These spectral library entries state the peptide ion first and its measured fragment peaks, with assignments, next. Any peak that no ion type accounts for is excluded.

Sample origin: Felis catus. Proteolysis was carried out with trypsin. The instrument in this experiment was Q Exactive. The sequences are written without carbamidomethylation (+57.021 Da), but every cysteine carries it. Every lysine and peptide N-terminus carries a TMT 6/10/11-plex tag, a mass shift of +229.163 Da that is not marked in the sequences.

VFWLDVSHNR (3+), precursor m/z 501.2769
110.072(8462) (imm H)
120.081(10000) (imm F)
159.092(8433) (imm W)
175.119(4043) (y1)
187.108(1265) (internal-VS)
201.124(490) (internal-LD-CO)
213.614(1414) (y3²⁺)
225.099(1876) (internal-SH)
229.117(864) (internal-LD)
230.170(9985) (tag ion)
252.109(454) (internal-HN)
257.131(1653) (y4²⁺)
272.135(1108) (y2-NH3)
289.161(1687) (y2)
301.244(3069) (a1)
329.239(6597) (b1)
409.195(491) (y3-NH3)
426.220(1499) (y3)
448.313(981) (a2)
476.307(9834) (b2)
513.254(4973) (y4)
514.266(472) (internal-WLDV)
612.322(2781) (y5)
634.389(2869) (a3)
662.387(4753) (b3)
710.319(576) (y6-NH3)
727.347(3770) (y6)
840.425(493) (y7)
890.498(2208) (b5)
Confidence in the match: confident

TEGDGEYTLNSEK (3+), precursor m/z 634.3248
102.056(1225) (imm E)
136.076(10000) (imm Y)
187.071(620) (internal-EG)
187.144(1721) (internal-TL-CO)
202.084(609) (internal-NS)
215.140(299) (internal-TL)
228.135(401) (internal-LN)
230.170(5091) (tag ion)
237.125(422) (internal-YT-CO)
247.108(1149) (internal-YT-H2O)
265.118(640) (internal-YT)
331.219(780) (b1)
376.276(6310) (y1)
460.260(970) (b2)
487.310(405) (y2-H2O)
505.318(2386) (y2)
517.284(424) (b3)
574.338(409) (y3-H2O)
592.351(3491) (y3)
632.309(3158) (b4)
706.394(4526) (y4)
790.377(2178) (a6)
800.366(405) (b6-H2O)
818.373(8014) (b6)
920.525(197) (y6)
953.441(768) (a7)
981.433(2146) (b7)
1054.490(321) (a8)
1064.473(2022) (b8-H2O)
1082.486(972) (b8)
Confidence in the match: confident

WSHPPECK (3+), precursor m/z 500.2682
102.055(586) (imm E)
110.072(7085) (imm H)
133.043(391) (imm C(cam))
167.118(449) (internal-PP-CO)
195.113(945) (internal-PP)
199.108(2441) (internal-PE-CO)
227.103(2435) (internal-PE)
230.170(9876) (tag ion)
268.658(493) (y2²⁺)
320.674(1215) (b3²⁺)
324.153(686) (internal-PPE)
372.700(475) (y4-H2O²⁺)
376.276(3265) (y1)
381.705(7042) (y4²⁺)
387.134(431) (internal-PEC)
388.255(1859) (a1)
416.250(4809) (b1)
430.231(10000) (y5²⁺)
475.286(1672) (a2)
485.271(1809) (b2-H2O)
503.282(9159) (b2)
536.307(6530) (y2)
612.346(6002) (a3)
622.330(1587) (b3-H2O)
640.341(6239) (b3)
647.340(987) (y3-H2O)
665.349(5302) (y3)
762.402(8050) (y4)
859.454(1818) (y5)
Confidence in the match: confident